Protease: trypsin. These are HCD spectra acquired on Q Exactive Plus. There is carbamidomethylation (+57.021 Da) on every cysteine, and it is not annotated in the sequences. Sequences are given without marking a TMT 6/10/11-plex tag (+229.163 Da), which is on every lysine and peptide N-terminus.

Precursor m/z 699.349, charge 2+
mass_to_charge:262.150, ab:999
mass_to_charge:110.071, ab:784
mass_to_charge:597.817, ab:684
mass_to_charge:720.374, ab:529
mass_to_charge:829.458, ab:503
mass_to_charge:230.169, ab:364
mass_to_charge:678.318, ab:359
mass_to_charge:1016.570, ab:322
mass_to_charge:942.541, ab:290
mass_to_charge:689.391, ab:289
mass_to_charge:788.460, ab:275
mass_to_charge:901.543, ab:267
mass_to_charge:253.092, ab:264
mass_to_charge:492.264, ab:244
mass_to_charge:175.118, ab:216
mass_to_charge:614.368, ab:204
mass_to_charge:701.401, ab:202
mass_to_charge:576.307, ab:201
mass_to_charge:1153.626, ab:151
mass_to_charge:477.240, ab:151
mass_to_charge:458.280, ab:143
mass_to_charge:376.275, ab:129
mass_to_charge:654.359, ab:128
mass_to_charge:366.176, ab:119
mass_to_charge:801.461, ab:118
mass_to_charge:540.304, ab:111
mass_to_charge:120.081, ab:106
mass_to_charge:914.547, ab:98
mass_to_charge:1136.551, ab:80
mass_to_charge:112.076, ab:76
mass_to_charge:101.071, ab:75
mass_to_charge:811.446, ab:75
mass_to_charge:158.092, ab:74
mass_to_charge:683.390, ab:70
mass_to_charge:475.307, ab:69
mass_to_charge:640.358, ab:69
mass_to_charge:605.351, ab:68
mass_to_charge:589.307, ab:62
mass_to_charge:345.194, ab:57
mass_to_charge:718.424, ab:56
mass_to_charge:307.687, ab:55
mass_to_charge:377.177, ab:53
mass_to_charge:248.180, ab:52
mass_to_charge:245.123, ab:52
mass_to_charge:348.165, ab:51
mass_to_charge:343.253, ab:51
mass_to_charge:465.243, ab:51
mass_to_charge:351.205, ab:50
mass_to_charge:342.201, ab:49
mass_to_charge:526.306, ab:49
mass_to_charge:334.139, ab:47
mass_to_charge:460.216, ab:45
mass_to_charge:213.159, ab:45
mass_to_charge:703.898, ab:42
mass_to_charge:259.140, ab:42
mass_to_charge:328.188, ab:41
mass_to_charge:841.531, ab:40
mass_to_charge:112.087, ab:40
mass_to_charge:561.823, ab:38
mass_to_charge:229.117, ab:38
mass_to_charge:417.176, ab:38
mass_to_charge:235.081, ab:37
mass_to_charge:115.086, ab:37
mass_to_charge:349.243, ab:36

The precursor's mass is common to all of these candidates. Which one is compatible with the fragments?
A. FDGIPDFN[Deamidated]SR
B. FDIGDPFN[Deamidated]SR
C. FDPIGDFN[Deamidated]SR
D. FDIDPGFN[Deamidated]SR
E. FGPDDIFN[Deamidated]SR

FDIDPGFN[Deamidated]SR, listed as D.

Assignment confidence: firm
Matched peaks: [(175.118, "y1"), (262.150, "y2"), (377.177, "y3"), (678.318, "y6"), (492.264, "b2"), (605.351, "b3"), (720.374, "b4"), (1136.551, "b8"), (158.092, "y1-NH3"), (245.123, "y2-NH3"), (349.243, "a1"), (417.176, "int(DPGF)"), (112.087, "imm(R-NH3)"), (120.081, "imm(F)"), (230.169, "intact tag")]